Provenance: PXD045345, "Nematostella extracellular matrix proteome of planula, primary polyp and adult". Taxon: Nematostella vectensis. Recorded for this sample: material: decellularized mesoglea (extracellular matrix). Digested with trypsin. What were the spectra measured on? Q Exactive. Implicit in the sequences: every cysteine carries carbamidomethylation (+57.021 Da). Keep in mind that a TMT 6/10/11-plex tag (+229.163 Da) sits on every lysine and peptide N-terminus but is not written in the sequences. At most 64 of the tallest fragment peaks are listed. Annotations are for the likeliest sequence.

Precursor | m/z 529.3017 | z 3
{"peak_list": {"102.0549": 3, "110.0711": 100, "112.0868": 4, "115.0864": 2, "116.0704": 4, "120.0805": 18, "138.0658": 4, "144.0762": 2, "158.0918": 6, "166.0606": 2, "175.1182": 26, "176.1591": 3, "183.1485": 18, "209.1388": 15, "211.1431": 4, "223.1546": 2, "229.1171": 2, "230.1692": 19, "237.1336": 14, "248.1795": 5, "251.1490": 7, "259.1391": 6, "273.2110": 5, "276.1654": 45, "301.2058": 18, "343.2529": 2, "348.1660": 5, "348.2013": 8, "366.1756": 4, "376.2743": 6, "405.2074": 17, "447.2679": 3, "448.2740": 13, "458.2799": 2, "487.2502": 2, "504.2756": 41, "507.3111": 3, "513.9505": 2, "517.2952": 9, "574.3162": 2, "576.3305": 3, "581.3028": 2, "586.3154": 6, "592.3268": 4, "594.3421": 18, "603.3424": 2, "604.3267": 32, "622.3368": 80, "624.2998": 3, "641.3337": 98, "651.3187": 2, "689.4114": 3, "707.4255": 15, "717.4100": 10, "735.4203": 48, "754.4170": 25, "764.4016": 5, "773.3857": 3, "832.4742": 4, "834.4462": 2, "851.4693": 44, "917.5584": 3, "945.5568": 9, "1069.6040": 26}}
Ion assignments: 175.12 is y1; 276.17 is y2; 405.21 is y3; 504.28 is y4; 641.33 is y5; 754.42 is y6; 851.47 is y7; 301.21 is b1; 448.27 is b2; 622.34 is b4; 735.42 is b5; 832.47 is b6; 945.56 is b7; 158.09 is y1-NH3; 259.14 is y2-NH3; 487.25 is y4-NH3; 834.45 is y7-NH3; 517.30 is b3-H2O; 604.33 is b4-H2O; 717.41 is b5-H2O; 273.21 is a1; 507.31 is a3; 594.34 is a4; 707.43 is a5; 917.56 is a7; 183.15 is int LP-CO; 209.14 is int HV-CO; 211.14 is int LP; 223.15 is int LH-CO; 229.12 is int VE; 237.13 is int HV; 251.15 is int LH; 348.17 is int HVE-H2O; 348.20 is int PLH; 366.18 is int HVE; 447.27 is int PLHV; 102.05 is Imm-E; 110.07 is Imm-H; 112.09 is Imm-R-NH3; 120.08 is Imm-F; 230.17 is whole tag
Suggested sequence: AFSSLPLHVETR
Probability correct: 0.99
PTMs: only the fixed ones
Chemical formula: C69[13C]4H117N18[15N]O20
Mass error: +0.4 ppm
Share of listed intensity explained: 90%
From protein: HEPN domain-containing protein (NEMVEDRAFT_v1g241256, A7RWZ6)
Taxon: Nematostella vectensis
Stretches of unproven order: none